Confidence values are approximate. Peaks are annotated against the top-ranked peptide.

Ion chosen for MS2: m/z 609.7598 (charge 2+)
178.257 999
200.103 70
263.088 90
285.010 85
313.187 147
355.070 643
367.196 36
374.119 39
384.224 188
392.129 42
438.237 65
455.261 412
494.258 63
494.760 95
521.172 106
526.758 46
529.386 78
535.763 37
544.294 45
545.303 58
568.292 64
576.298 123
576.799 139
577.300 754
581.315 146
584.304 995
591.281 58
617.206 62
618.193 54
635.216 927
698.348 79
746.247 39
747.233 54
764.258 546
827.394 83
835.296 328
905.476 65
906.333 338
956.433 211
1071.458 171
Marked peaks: 200.10 b2; 263.09 y2; 313.19 b3; 367.20 b4-NH3; 374.12 y3-H2O; 384.22 b4; 392.13 y3; 438.24 b5-NH3; 455.26 b5; 521.17 y4; 584.30 b6; 617.21 y5-H2O; 618.19 y5-NH3; 635.22 y5; 698.35 b7; 746.25 y6-H2O; 747.23 y6-NH3; 764.26 y6; 827.39 b8; 835.30 y7; 906.33 y8; 956.43 b9; 1071.46 b10
Sequence: AQIAAENEEDE
Reliability: almost certain, 99%
Lower-ranked matches: -
Theoretical neutral mass: 1217.5048 Da
Error: +0.2 ppm
Share of listed intensity explained: 59%
Cleavages seen: 9 of 10
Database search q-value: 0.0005
Residues the ladder does not order: A1-Q2

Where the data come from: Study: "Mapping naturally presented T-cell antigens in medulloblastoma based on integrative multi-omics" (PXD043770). Taxon: Homo sapiens. Note that the peptides were measured with no protease digestion. The instrument was Orbitrap Fusion Lumos, and the fragmentation method was CID.